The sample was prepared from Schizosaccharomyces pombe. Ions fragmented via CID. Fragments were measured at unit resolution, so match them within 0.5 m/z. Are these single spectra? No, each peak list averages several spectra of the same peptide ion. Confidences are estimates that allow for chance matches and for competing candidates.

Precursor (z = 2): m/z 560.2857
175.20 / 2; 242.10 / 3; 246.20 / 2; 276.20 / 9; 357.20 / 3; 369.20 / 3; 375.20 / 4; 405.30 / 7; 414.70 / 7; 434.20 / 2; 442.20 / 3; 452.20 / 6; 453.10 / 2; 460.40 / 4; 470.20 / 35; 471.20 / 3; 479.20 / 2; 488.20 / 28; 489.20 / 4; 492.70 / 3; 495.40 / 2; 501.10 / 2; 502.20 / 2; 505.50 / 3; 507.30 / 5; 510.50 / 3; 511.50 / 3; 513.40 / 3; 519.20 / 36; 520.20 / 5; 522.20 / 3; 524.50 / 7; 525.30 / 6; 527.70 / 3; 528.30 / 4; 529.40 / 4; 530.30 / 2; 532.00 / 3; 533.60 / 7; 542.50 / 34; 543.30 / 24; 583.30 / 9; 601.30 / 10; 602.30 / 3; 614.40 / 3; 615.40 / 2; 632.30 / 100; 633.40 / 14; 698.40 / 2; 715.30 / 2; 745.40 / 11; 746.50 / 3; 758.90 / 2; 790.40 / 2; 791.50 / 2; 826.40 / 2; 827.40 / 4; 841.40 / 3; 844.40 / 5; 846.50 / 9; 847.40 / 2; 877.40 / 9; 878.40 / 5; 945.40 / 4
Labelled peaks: y1 at 175.20, y2 at 276.20, y3 at 405.30, y4 at 519.20, y5 at 632.30, y6 at 745.40, y7 at 846.50, b4 at 375.20, b5 at 488.20, b6 at 601.30, b7 at 715.30, b8 at 844.40, b9 at 945.40, y5-H2O at 614.40, b4-H2O at 357.20, b5-H2O at 470.20, b6-H2O at 583.30, b7-NH3 at 698.40, b8-H2O at 826.40, b8-NH3 at 827.40, b5-H2O+i at 471.20, b5+i at 489.20, y4+i at 520.20, b6+i at 602.30, y5+i at 633.40, y6+i at 746.50, y7+i at 847.40
Best candidate: GSETIINETR [near certain, 99%]
Molecular formula: C45H78N14O19
Theoretical neutral mass: 1118.5568 Da
Bonds covered: 7 of 9
Protein match: Trehalose-phosphatase (tpp1, P78875)
Position in protein: 145-154
Taxon: Schizosaccharomyces pombe
Residues whose order the peaks leave open: G1-E3